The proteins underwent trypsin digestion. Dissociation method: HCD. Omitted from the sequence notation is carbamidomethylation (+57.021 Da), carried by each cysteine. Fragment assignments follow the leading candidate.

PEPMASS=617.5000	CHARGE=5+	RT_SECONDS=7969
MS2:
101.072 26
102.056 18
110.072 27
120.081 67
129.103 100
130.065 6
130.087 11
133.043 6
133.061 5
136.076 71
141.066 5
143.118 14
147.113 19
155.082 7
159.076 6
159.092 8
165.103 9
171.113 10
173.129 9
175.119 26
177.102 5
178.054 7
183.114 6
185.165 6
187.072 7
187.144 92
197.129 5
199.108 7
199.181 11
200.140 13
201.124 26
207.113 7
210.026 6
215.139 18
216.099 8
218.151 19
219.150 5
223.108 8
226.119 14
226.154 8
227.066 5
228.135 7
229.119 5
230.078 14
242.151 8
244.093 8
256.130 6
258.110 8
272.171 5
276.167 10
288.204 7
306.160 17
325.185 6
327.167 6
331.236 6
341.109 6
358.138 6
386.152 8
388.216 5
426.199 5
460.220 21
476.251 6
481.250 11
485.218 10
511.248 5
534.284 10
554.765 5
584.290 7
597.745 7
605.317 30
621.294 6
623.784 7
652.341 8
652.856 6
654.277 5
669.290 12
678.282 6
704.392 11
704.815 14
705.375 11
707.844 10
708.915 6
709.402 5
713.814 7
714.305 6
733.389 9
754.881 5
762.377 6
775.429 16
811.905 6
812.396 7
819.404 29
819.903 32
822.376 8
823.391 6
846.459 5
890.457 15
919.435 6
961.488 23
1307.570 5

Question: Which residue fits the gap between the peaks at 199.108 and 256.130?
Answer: The separation is 57.022, consistent with glycine (G) at residue mass 57.021.

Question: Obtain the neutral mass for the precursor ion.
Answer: That works out to 3082.464 Da: (m/z − 1.00728) × 5.

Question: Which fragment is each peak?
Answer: y(5) at 605.317, imm(H) at 110.072, y(1) at 175.119, imm(Q) at 101.072, y(9) at 961.488, y(7) at 775.429, y(8) at 890.457, internal-PGA at 226.119, b(14)-18^2+ at 704.815, b(13)-18^2+ at 669.290, y(6) at 704.392, y(9)^2+ at 481.250, y(13)-17^2+ at 707.844, y(4) at 534.284, a(2) at 171.113, internal-ADA at 258.110, internal-AVA at 242.151, a(3) at 228.135, b(14)^2+ at 713.814, b(2) at 199.108, b(4) at 327.167, imm(C(cam)) at 133.043, b(3) at 256.130, internal-PGAV at 325.185, internal-QDN at 358.138, b(10)^2+ at 511.248, y(7)^2+ at 388.216, b(11)^2+ at 554.765

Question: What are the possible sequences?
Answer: TPGAVNACHLSCSALLQDNIADAVACAKR
Confidence in the match: 0.99

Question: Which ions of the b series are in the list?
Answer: b2, b3, b4, b10, b11 and b14.